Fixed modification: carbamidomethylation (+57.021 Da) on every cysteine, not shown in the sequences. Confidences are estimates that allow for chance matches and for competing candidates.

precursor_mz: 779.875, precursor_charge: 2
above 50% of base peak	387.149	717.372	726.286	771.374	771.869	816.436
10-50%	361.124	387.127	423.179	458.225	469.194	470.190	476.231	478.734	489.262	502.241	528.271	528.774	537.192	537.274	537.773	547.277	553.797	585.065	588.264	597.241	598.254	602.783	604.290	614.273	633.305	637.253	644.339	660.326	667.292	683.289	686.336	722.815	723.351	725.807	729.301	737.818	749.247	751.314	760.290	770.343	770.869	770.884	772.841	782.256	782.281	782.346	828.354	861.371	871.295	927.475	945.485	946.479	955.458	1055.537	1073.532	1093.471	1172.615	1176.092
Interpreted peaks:
476.231 y(4)
604.290 y(5)
717.372 y(6)
816.436 y(7)
945.485 y(8)
1073.532 y(9)
537.274 y(9)++
1172.615 y(10)
387.149 b(3)
614.273 b(5)
955.458 b(8)
458.225 y(4)-H2O
927.475 y(8)-H2O
1055.537 y(9)-H2O
528.271 y(9)-H2O++
469.194 b(4)-NH3
597.241 b(5)-NH3
726.286 b(6)-NH3
770.869 p-H2O++
528.774 y(9)-H2O++ M+1
537.773 y(9)++ M+1
Top candidate: QEEVQEVLQEAEK
ID confidence: very strong, 99%
Alternative assignments: -
Molecular formula: C65H107N17O27; Intensity explained: 43%

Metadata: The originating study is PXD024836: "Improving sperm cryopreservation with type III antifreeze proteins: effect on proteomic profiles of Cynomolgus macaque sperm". Sample details: organism: Macaca fascicularis; material: sperm. Proteolysis: trypsin. Acquisition instrument: timsTOF Pro.